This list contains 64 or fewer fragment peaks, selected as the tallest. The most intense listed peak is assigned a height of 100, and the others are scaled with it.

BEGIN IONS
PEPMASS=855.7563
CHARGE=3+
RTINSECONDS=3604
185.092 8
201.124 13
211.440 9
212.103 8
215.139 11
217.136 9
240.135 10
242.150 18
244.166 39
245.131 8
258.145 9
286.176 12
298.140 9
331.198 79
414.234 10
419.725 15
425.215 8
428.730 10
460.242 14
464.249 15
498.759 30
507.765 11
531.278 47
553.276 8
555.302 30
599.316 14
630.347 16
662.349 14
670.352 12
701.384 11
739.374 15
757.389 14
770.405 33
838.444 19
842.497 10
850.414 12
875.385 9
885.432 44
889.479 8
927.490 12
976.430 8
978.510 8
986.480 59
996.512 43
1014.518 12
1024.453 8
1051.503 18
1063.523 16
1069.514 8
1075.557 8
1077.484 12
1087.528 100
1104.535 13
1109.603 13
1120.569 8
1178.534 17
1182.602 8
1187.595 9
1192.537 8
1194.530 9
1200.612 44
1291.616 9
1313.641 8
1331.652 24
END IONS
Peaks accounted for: [(244.166, "y2"), (331.198, "y3"), (460.242, "y4"), (531.278, "y5"), (630.347, "y6"), (701.384, "y7"), (1077.484, "y10"), (1178.534, "y11"), (1291.616, "y12"), (286.176, "b3"), (414.234, "b4"), (599.316, "b6"), (670.352, "b7"), (757.389, "b8"), (927.490, "b10"), (1014.518, "b11"), (739.374, "b8-H2O"), (838.444, "b9-H2O"), (996.512, "b11-H2O"), (1109.603, "b12-H2O"), (240.135, "internal ASV-H2O"), (242.150, "internal AVA"), (258.145, "internal ASV")]
Likeliest peptide: TALQNAASVASLM[+15.9949]LTTDC[+57.0215]AVAESPK
Posterior probability: 0.99
Other contenders: none in contention
Mods: oxidation on M13 and carbamidomethylation on C18; Precursor error: +0.3 ppm; Explained intensity: 40%; Species: Cupriavidus necator; Measured neutral mass: 2564.247 Da; Order not shown by the fragments: T1-L3, N5-A6, V9-A10, L12-M13, T16-C18, P24-K25

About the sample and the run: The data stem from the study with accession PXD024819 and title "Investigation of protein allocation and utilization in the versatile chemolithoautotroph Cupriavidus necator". In terms of species, the sample is from Cupriavidus necator H16. Enzyme: trypsin. Instrument: Q Exactive HF, HCD.